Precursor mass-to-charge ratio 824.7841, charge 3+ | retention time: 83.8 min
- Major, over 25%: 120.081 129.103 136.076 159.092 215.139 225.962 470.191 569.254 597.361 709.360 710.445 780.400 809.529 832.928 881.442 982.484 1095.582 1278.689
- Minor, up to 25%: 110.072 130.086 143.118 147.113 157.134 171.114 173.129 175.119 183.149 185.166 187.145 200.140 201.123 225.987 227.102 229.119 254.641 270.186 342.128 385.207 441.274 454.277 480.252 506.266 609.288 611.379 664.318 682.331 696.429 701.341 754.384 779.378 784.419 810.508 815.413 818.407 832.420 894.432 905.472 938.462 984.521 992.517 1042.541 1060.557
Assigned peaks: 147.113 = y1 | 480.252 = y4 | 709.360 = y6 | 780.400 = y7 | 881.442 = y8 | 982.484 = y9 | 1095.582 = y10 | 832.420 = y15 2+ | 270.186 = b3 | 597.361 = b6 | 710.445 = b7 | 809.529 = b8 | 1278.689 = b12 | 130.086 = y1-NH3 | 129.103 = a2 | 441.274 = LVDL internal | 470.191 = PEDQ internal | 832.928 = y15 2+ 13C
Suggested sequence: VGLVDLLVPEDQVLTTATQTMTK (firm, 99%)
PTMs: none | Molecular formula: C108H186N26O37S | Precursor error: +4.5 ppm | Matched intensity: 42% | Bonds covered: 12 of 22 | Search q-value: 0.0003 | Observed mass: 2471.330 Da | Order taken from the database: V1-L3, V4-L6, P9-Q12, T18-Q19, T20-T22

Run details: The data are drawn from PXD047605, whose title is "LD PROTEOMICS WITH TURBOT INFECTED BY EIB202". The sample material stems from Scophthalmus maximus. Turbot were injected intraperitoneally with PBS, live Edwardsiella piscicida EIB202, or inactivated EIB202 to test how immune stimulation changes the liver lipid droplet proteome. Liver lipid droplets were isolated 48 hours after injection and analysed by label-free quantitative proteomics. Conditions of this sample: material: liver lipid droplets; time: 48 hours post-injection; treatment: PBS injection (control). The peptides come from proteins digested with trypsin. For these measurements the instrument was Q Exactive HF and fragmentation was done by HCD.